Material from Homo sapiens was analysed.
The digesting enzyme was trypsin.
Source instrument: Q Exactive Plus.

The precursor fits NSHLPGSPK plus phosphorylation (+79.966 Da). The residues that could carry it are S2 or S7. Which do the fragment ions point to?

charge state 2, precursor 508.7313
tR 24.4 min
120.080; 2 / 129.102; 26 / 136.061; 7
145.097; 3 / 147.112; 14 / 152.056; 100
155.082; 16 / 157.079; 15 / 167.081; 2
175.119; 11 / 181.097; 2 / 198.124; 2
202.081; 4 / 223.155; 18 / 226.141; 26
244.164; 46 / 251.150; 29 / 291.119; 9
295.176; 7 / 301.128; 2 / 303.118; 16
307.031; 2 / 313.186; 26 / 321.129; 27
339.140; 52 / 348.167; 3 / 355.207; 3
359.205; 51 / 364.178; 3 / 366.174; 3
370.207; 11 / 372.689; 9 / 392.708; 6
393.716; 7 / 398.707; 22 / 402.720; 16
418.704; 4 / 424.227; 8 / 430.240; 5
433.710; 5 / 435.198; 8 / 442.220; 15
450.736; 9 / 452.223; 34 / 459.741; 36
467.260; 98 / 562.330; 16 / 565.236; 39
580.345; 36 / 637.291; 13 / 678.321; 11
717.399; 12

A fit to b3 at 339.140, b4 at 452.223 and y5 at 565.236 is obtained with S7 and not with S2. The modification resides on S7; written in full, NSHLPGS(+79.97)PK.

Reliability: near certain, 99%
Peak assignments: 467.260 = y5-H3PO4; 339.140 = b3; 359.205 = y7-H3PO4^2; 244.164 = y2; 565.236 = y5; 459.741 = precursor-H3PO4^2; 580.345 = y6-H3PO4; 452.223 = b4; 251.150 = int(HL); 321.129 = b3-H2O; 313.186 = y3-H3PO4; 129.102 = y1-H2O; 223.155 = int(HL-CO); 155.082 = int(PG); 402.720 = y8-H3PO4^2; 147.112 = y1; 717.399 = y7-H3PO4; 678.321 = y6; 370.207 = y4-H3PO4; 424.227 = a4; 435.198 = b4-NH3; 202.081 = b2